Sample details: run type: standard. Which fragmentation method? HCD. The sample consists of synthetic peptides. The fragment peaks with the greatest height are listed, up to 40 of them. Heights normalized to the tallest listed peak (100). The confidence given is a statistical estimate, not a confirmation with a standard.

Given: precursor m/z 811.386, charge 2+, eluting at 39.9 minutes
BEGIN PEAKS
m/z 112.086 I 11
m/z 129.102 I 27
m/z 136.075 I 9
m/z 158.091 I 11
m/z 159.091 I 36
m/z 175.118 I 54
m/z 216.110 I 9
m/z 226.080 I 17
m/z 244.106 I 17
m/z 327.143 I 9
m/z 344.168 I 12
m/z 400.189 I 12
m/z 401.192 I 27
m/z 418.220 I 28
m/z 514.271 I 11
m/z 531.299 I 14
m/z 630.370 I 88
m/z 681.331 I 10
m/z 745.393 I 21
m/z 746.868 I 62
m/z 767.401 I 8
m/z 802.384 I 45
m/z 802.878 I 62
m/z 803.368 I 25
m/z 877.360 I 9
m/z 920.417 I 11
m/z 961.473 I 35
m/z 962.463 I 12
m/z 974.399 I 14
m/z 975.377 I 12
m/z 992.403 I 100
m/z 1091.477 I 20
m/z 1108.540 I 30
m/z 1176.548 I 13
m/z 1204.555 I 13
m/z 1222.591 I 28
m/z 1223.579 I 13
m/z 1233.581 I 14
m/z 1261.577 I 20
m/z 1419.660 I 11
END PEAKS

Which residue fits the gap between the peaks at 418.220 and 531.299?
The separation is 113.079, consistent with leucine or isoleucine (L/I) at residue mass 113.084.

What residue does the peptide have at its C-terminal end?
Arginine, R.

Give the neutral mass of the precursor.
1620.757 Da, calculated as (m/z − 1.00728) × 2.

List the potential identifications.
1) ENRNFSEDVLGWR 99%

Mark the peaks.
175.118 → y1
418.220 → y3
531.299 → y4
630.370 → y5
745.393 → y6
961.473 → y8
1108.540 → y9
1222.591 → y10
746.868 → y12 2+
400.189 → b3
992.403 → b8
1091.477 → b9
1204.555 → b10
1261.577 → b11
158.091 → y1-NH3
344.168 → y2-NH3
401.192 → y3-NH3
514.271 → y4-NH3
681.331 → y11-NH3 2+
226.080 → b2-H2O
974.399 → b8-H2O
975.377 → b8-NH3
1233.581 → a11
802.384 → p-H2O 2+
802.878 → p-NH3 2+
216.110 → GW-CO internal
244.106 → GW internal
112.086 → imm(R-NH3)
159.091 → imm(W)

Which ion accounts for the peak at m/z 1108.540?
Ion: y9. m/z: 1108.540. Corresponds to the last 9 residues (FSEDVLGWR), charge 1+.